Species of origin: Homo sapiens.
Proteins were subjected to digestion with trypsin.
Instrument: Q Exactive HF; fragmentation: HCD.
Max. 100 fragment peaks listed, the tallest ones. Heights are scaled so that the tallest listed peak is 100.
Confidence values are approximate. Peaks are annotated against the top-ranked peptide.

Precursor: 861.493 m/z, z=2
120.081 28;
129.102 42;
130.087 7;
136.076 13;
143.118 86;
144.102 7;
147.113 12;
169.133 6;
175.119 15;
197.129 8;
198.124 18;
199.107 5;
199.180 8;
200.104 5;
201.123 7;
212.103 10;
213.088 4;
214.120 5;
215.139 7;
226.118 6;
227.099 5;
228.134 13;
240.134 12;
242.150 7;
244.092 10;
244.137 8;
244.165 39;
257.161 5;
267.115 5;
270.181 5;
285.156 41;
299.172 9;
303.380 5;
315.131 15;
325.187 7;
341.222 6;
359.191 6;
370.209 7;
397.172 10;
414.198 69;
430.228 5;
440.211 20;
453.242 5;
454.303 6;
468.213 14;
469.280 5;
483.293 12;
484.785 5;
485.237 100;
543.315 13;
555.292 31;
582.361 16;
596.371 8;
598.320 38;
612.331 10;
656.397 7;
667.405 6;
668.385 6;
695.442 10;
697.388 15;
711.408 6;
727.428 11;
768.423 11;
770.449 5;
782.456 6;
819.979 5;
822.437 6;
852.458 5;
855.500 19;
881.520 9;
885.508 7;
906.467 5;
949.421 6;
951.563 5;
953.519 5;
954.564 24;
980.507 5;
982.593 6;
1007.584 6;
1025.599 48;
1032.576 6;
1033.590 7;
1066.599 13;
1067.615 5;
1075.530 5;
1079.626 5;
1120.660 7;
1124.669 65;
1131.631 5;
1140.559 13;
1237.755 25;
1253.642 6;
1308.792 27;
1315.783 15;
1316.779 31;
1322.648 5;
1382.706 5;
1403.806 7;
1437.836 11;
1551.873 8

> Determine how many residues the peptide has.
Peptide length = 16 residues.

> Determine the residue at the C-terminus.
Lysine, K.

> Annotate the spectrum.
| m/z | ion |
|---|---|
| 147.11 | y1 +K |
| 244.17 | y2 +P |
| 359.19 | y3 +D |
| 430.23 | y4 +A |
| 543.32 | y5 +I |
| 656.40 | y6 +I |
| 727.43 | y7 +A |
| 855.50 | y8 +Q |
| 954.56 | y9 +V |
| 1025.60 | y10 +A |
| 1124.67 | y11 +V |
| 1237.76 | y12 +I |
| 1308.79 | y13 +A |
| 1437.84 | y14 +E |
| 1551.87 | y15 +N |
| 285.16 | b2 +[Carbamidomethyl]-IN |
| 414.20 | b3 +E |
| 485.24 | b4 +A |
| 598.32 | b5 +I |
| 697.39 | b6 +V |
| 768.42 | b7 +A |
| 1066.60 | b10 +VQA |
| 129.10 | y1-H2O |
| 130.09 | y1-NH3 |
| 1007.58 | y10-H2O |
| 397.17 | b3-NH3 |
| 468.21 | b4-NH3 |
| 143.12 | a1 |
| 257.16 | a2 |
| 200.10 | int QA |
| 213.09 | int DP |
| 228.13 | int VQ |
| 244.09 | int NE |
| 270.18 | int VAV |
| 299.17 | int AVQ |
| 315.13 | int NEA |
| 370.21 | int AVQA |

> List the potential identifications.
  [Carbamidomethyl]-INEAIVAVQAIIADPK (confidence 0.90)

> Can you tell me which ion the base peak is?
It is b4 at m/z 485.237: the first 4 residues (INEA), charge 1+.

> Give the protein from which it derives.
RNA transcription, translation and transport factor protein (RTRAF, Q9Y224), residues 219 to 234.

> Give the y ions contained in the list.
y1, y2, y3, y4, y5, y6, y7, y8, y9, y10, y11, y12, y13, y14 and y15.

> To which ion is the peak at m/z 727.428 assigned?
The peak at m/z 727.428 comes from y7, that is, the last 7 residues (AIIADPK), charge 1+.